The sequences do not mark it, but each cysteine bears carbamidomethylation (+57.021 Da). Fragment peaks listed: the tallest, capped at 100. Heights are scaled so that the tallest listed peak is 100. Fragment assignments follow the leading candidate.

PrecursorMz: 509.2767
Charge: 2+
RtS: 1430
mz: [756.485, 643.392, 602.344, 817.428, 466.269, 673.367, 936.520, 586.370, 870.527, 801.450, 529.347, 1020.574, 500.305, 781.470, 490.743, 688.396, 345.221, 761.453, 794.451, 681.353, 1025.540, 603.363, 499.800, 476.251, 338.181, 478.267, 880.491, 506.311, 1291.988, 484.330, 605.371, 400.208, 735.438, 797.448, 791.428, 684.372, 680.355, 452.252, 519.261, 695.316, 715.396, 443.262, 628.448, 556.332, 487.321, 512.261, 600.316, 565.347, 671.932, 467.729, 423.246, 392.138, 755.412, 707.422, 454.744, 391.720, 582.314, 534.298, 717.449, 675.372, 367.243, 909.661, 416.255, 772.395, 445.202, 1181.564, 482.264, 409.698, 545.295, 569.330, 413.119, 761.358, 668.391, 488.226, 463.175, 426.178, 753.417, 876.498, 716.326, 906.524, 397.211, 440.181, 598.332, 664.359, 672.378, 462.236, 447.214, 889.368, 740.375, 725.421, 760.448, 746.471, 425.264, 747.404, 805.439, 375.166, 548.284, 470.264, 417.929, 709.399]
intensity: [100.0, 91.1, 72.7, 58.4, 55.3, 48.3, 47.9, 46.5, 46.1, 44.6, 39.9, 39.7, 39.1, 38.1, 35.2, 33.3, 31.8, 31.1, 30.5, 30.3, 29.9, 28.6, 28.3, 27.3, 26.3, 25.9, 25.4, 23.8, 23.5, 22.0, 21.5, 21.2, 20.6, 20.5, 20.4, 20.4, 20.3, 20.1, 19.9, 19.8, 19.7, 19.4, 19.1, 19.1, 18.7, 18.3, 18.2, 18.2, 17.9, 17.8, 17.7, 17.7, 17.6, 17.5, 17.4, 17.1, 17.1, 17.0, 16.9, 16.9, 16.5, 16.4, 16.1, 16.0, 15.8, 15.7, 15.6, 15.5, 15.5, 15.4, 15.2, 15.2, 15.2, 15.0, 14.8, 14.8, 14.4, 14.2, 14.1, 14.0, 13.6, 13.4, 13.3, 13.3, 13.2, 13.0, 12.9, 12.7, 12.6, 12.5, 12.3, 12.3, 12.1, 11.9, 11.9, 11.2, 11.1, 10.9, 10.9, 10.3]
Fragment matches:
y3+	345.221
b3+	375.166
y4+	416.255
y5+	529.347
y6-NH3+	569.330
y6+	586.370
y7+	643.392
y8+	756.485
b8+	772.395
y9+	870.527
Plausible peptides:
1) M(ox)NLGGLAVAR (confidence 99%)
Formula: C42H76N14O13S | Calculated mass: 1016.5437 Da | Mass error: -4.8 ppm | Share of listed intensity explained: 18% | Cleavages seen: 8 of 9 | Source protein: Transgelin-2 (TAGLN2, P37802) | Residues: 130-139 | Peptide ends: one end was not made by the enzyme | Residues whose order the peaks leave open: A9-R10

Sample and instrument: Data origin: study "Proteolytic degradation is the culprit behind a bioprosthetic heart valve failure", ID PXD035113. The sample was sourced from Homo sapiens. The proteins were cleaved with trypsin. The instrument used was maXis.